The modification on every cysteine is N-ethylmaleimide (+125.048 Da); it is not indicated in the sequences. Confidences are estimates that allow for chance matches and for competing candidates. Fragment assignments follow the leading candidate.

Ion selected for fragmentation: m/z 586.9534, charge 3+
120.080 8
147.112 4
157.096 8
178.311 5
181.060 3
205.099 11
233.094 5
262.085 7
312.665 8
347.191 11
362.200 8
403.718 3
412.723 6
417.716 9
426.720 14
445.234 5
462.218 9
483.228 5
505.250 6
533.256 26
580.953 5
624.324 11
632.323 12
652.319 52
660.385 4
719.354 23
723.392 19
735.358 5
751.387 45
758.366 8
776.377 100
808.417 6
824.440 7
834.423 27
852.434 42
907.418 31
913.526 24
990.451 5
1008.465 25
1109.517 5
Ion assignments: 776.377 is y8; 652.319 is b6; 751.387 is b7; 852.434 is b8; 907.418 is y9; 834.423 is b8-H2O; 533.256 is y5; 1008.465 is y10; 719.354 is y7; 723.392 is a7; 426.720 is b8²⁺; 632.323 is y6; 624.324 is a6; 347.191 is y3; 205.099 is int TM-CO; 417.716 is b8-H2O²⁺; 462.218 is y4; 758.366 is y15²⁺; 120.080 is imm(F); 824.440 is a8; 505.250 is b5; 1109.517 is b11-H2O; 580.953 is precursor-H2O³⁺; 233.094 is int TM; 990.451 is y10-H2O; 147.112 is y1
Rank 1: SRGFGFVTMGSVADAEK [high]
PTMs: none | Monoisotopic mass: 1757.8407 Da | Mass error: -1.3 ppm | Cleavages seen: 12 of 16 | Observed mass: 1757.838 Da

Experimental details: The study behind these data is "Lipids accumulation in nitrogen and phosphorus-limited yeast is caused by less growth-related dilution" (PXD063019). The study covers Yarrowia lipolytica and Rhodotorula toruloides. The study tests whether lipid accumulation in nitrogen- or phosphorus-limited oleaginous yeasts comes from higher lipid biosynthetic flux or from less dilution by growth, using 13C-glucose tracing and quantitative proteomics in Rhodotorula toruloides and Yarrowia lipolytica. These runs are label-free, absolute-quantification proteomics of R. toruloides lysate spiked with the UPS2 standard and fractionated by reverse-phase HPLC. The sample: strain: IFO0880; material: cells; method: label-free data-dependent acquisition, Orbitrap Fusion Lumos. The protease used was trypsin. Peptides were fragmented with HCD.